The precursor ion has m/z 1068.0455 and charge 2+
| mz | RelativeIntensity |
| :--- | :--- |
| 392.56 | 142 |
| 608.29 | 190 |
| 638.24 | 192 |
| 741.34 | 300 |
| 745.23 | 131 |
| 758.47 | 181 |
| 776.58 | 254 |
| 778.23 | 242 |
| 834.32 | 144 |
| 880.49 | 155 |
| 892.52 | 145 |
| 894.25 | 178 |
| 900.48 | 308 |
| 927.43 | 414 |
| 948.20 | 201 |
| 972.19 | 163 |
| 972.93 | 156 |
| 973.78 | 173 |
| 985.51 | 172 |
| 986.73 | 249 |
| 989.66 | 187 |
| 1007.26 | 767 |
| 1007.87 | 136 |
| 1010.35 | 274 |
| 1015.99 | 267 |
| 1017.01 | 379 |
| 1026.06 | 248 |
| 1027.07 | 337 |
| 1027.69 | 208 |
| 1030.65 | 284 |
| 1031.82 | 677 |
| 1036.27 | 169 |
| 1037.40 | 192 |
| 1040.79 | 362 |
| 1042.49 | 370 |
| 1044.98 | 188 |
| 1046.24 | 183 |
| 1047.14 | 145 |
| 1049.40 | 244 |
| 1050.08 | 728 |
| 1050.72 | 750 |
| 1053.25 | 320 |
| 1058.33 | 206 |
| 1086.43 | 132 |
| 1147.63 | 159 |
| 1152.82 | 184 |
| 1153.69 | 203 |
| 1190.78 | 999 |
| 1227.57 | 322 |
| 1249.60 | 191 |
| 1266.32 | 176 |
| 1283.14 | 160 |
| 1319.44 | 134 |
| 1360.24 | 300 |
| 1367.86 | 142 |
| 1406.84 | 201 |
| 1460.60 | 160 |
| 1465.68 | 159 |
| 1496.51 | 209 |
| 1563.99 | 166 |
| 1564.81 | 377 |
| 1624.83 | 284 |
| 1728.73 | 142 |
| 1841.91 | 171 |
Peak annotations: y7 = 776.58, y9 = 989.66, y12 = 1367.86, y13 = 1496.51, y15 = 1624.83, y7-H2O = 758.47, y11-NH3 = 1249.60, b17-H2O = 1728.73, b18-H2O = 1841.91
Peptide: NGILLGAETNYNVNDGTITR
Confidence: 90%
Calculated mass: 2134.0655 Da
Error: +5.1 ppm
Bond coverage: 5 of 19
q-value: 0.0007
Organism: Serendipita vermifera
Residues the ladder does not order: N1-L5, G6-A7, T9-Y11, N12-V13, N14-R20

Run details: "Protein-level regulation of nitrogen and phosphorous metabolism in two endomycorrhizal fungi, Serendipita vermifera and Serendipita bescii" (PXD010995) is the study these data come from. Taxon: Serendipita vermifera MAFF 305830. Recorded for this sample: method: 2D LC-MS/MS, LTQ Orbitrap. The peptides result from digestion with trypsin. Low-resolution MS/MS; allow 0.5 m/z on fragment masses.